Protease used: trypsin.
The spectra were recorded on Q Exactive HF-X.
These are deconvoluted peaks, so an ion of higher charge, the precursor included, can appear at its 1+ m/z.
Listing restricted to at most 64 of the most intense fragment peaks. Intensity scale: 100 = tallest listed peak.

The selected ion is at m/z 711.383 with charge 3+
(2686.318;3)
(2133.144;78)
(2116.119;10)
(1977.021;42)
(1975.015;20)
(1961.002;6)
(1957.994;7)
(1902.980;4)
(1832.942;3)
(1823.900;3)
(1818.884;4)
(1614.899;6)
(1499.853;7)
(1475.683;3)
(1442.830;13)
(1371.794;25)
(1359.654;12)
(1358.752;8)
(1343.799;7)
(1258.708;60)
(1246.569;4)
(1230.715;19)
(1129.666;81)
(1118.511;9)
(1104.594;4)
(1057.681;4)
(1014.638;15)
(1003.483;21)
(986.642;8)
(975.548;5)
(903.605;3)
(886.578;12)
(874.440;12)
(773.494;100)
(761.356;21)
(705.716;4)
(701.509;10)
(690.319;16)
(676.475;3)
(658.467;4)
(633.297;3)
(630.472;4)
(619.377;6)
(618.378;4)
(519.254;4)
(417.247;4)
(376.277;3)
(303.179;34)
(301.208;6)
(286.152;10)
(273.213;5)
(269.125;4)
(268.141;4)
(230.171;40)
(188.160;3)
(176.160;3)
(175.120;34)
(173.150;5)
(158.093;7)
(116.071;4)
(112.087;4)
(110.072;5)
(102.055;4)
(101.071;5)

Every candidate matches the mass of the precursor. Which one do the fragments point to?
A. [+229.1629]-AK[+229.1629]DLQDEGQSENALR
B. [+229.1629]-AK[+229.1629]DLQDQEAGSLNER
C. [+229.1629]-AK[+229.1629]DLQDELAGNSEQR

(C)
Matched fragment ions of the b and y series: 14 for A, 12 for B and 21 for C.

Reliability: high, 99%
Ions assigned: imm. Q (101.071), imm. E (102.055), imm. R-NH3 (112.087), y1-NH3 (158.093), y1 (175.120), cleaved tag (230.171), a1 (273.213), y2-NH3 (286.152), b1 (301.208), y2 (303.179), y4 (519.254), a2 (630.472), y5 (633.297), b2 (658.467), y6 (690.319), precursor-NH3^3 (705.716), y7 (761.356), b3 (773.494), y8 (874.440), b4 (886.578), a5 (986.642), y9 (1003.483), b5 (1014.638), y10 (1118.511), b6 (1129.666), a7 (1230.715), y11 (1246.569), b7 (1258.708), a8 (1343.799), y12 (1359.654), b8 (1371.794), b9 (1442.830), b10 (1499.853)